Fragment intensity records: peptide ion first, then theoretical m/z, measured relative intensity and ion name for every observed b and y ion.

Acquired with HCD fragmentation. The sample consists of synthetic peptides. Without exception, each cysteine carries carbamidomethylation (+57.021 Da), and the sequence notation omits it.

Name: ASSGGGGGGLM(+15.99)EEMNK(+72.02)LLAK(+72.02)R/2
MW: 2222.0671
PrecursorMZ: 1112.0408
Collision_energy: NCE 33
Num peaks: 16
175.119 527 y1
375.235 330 y2
446.272 999 y3
559.356 720 y4
588.237 41 b9
672.440 539 y5
701.321 61 b10
872.556 269 y6
986.599 537 y7
1117.640 669 y8
1246.682 504 y9
1375.725 615 y10
1522.760 273 y11
1692.866 96 y13
1749.887 88 y14
1863.930 50 y16

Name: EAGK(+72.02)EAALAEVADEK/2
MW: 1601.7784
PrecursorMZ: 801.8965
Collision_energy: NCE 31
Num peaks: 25
147.113 881 y1
201.087 949 b2
258.108 320 b3
276.155 646 y2
391.182 468 y3
437.729 52 y8++
457.235 189 b9++
458.225 567 b4
462.219 623 y4
561.288 338 y5
573.288 34 y11++
658.304 38 b6
664.322 139 b13++
690.330 132 y6
729.341 368 b7
761.368 731 y7
842.425 116 b8
874.452 999 y8
913.463 42 b9
945.489 944 y9
1016.526 801 y10
1141.573 28 b11
1145.568 735 y11
1212.611 117 b12
1473.743 133 y14

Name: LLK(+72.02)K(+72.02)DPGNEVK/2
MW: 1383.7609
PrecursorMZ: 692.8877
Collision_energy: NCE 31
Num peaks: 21
147.113 220 y1
227.175 149 b2
246.181 100 y2
375.224 33 y3
427.292 371 b3
489.267 13 y4
505.779 18 b8++
546.288 114 y5
570.301 13 b9++
579.804 303 y9++
627.408 37 b4
636.346 82 y10++
643.341 999 y6
742.435 61 b5
758.368 217 y7
839.487 4 b6
896.509 6 b7
958.484 325 y8
1139.594 27 b9
1158.600 235 y9
1271.684 7 y10

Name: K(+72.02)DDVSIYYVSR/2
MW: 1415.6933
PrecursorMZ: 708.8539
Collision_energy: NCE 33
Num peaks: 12
175.119 478 y1
262.151 150 y2
316.150 463 b2
361.219 122 y3
431.177 776 b3
524.283 255 y4
687.346 440 y5
800.430 265 y6
887.462 999 y7
986.531 302 y8
1101.557 551 y9
1216.584 419 y10

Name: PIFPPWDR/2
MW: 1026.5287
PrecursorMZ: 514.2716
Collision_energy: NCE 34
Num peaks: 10
175.119 440 y1
211.144 152 b2
287.143 14 y4++
290.146 999 y2
335.669 47 y5++
358.213 29 b3
573.278 51 y4
670.331 183 y5
817.399 177 y6
930.483 23 y7

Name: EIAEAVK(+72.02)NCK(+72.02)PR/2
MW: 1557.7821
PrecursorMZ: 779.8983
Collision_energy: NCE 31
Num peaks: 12
175.119 887 y1
243.134 617 b2
272.172 999 y2
314.171 655 b3
443.214 461 b4
472.288 868 y3
514.251 715 b5
558.795 85 y8++
613.319 819 b6
746.361 360 y5
813.435 340 b7
1087.509 235 b9

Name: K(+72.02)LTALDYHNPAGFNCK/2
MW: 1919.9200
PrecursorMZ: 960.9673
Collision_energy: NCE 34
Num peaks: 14
147.113 135 y1
314.207 912 b2
415.255 999 b3
486.292 298 b4
599.376 127 b5
625.276 210 y5
714.403 147 b6
877.467 57 b7
1014.525 230 b8
1128.568 561 b9
1296.658 49 b11
1353.680 65 b12
1500.748 41 b13
1614.791 51 b14

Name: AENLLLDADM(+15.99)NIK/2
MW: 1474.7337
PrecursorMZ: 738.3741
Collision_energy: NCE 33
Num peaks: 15
147.113 120 y1
201.087 393 b2
260.197 50 y2
315.130 999 b3
374.240 93 y3
428.214 366 b4
521.275 134 y4
541.298 127 b5
636.302 104 y5
707.339 240 y6
822.366 499 y7
935.450 770 y8
1048.534 466 y9
1161.618 62 y10
1275.661 40 y11

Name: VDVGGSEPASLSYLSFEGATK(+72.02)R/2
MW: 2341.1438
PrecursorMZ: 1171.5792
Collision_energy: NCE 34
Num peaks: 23
175.119 333 y1
215.103 130 b2
314.171 41 b3
375.235 142 y2
428.214 56 b5
476.283 76 y3
547.320 41 y4
604.341 392 y5
644.289 72 b7
733.384 156 y6
812.378 23 b9
880.452 170 y7
967.484 571 y8
1080.568 405 y9
1084.523 45 b21++
1243.632 169 y10
1330.664 649 y11
1443.748 268 y12
1530.780 351 y13
1601.817 83 y14
1698.870 999 y15
1827.912 54 y16
1914.944 31 y17

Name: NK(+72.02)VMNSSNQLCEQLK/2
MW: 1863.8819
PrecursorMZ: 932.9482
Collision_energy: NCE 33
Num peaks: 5
147.113 118 y1
260.197 138 y2
315.166 999 b2
388.255 144 y3
414.235 270 b3

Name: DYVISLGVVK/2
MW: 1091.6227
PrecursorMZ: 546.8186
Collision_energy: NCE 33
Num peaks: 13
147.113 114 y1
246.181 175 y2
279.098 999 b2
345.250 49 y3
378.166 183 b3
402.271 210 y4
491.250 12 b4
515.355 148 y5
602.387 669 y6
691.366 8 b6
715.471 982 y7
748.388 9 b7
814.540 574 y8

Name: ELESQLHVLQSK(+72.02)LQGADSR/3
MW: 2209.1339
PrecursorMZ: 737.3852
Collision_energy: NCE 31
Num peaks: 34
175.119 272 y1
224.611 15 y4++
243.134 231 b2
253.122 13 y5++
262.151 720 y2
317.151 119 y6++
373.693 44 y7++
377.178 92 y3
419.209 37 b7++
448.215 28 y4
473.751 5 y8++
505.237 982 y5
632.830 6 b11++
633.295 999 y6
700.351 45 b6
746.379 831 y7
755.902 227 y13++
789.430 62 b13++
812.444 63 y14++
837.410 88 b7
876.474 72 y15++
919.990 169 y16++
936.479 147 b8
946.495 168 y8
984.511 181 y17++
1033.527 360 y9
1049.563 94 b9
1161.586 193 y10
1177.621 22 b10
1264.653 165 b11
1274.670 119 y11
1373.738 85 y12
1464.769 20 b12
1510.797 19 y13

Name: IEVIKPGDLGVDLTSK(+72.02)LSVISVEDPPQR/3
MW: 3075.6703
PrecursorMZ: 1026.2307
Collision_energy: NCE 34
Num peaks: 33
175.119 54 y1
243.134 99 b2
303.178 6 y2
342.202 118 b3
400.230 16 y3
455.286 28 b4
497.283 999 y4
561.332 5 b11++
583.381 9 b5
612.310 21 y5
618.845 21 b12++
675.387 110 b13++
725.911 10 b14++
741.353 37 y6
840.421 36 y7
852.483 18 b8
869.485 73 b16++
927.453 138 y8
965.567 7 b9
1022.588 4 b10
1040.537 149 y9
1121.656 16 b11
1139.605 163 y10
1226.638 115 y11
1236.683 43 b12
1339.722 47 y12
1349.767 19 b13
1450.815 15 b14
1451.787 15 b27++
1537.847 53 b15
1539.838 16 y13
1626.870 12 y14
1737.963 6 b16